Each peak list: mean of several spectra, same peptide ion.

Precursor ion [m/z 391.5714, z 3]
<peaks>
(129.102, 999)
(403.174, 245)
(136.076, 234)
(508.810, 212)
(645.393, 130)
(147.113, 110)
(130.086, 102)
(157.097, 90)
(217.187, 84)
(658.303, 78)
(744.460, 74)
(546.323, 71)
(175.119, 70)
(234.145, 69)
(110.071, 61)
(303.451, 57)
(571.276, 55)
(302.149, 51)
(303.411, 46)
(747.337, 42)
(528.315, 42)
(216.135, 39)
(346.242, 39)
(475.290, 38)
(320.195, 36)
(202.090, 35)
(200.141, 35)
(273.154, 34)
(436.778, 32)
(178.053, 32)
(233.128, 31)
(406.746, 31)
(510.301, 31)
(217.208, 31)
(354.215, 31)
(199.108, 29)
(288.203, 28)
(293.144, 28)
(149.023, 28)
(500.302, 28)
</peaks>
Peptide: GVGSKVVAEAKK
Estimated confidence: 0.99
Alternatives: nothing close
Monoisotopic mass: 1171.6925 Da | Intensity explained: 60% | Bonds covered: 8 of 11 | Source protein: Putative acyl-CoA thioester hydrolase YbhC (ybhC, P46130) | Species: Escherichia coli | Order not shown by the fragments: G1-V2, G3-S4, A10-K11
Ions assigned: a2 at 129.102, y1-NH3 at 130.086, y1 at 147.113, b2 at 157.097, int(AK) at 200.141, int(SK) at 216.135, int(GSK) at 273.154, y3 at 346.242, y8^2+ at 436.778, y4 at 475.290, y10-NH3^2+ at 500.302, y10^2+ at 508.810, b6-H2O at 510.301, b6 at 528.315, y5 at 546.323, y6 at 645.393, y7 at 744.460

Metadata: Sampled organism(s): Escherichia coli. Frag. method: HCD.